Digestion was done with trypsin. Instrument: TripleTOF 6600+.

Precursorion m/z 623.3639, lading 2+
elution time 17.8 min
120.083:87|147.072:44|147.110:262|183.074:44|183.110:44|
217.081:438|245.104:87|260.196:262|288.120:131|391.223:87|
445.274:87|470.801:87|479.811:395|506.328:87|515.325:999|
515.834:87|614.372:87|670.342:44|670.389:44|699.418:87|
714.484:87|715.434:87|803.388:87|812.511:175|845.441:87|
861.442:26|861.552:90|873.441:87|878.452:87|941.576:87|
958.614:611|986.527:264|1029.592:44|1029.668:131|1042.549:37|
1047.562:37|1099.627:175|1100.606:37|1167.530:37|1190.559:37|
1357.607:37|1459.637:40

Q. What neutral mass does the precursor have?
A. The neutral mass is 1244.713 Da, from (m/z − 1.00728) × 2.

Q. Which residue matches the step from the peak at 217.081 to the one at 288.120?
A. Gap of 71.039 observed, consistent with residue mass 71.037 for alanine (A).

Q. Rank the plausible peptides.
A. TDAPFNKVILK
P(correct): 99%
Lower-ranked matches: none

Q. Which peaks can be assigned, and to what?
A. 120.083 is Imm-F, 147.110 is y1, 217.081 is b2, 260.196 is y2, 288.120 is b3, 479.811 is y8 2+, 515.325 is y9 2+, 699.418 is internal-PFNKVI, 714.484 is y6, 861.552 is y7, 873.441 is b8, 941.576 is y8-NH3, 958.614 is y8, 986.527 is b9, 1099.627 is b10

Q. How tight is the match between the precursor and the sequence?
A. The m/z should be 623.3637 in theory, so the error is +0.3 ppm.

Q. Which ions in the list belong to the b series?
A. b2, b3, b8, b9 and b10.

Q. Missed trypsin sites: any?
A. 1 found, after K7.

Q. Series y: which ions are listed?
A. y1, y2, y6, y7, y8 and y9.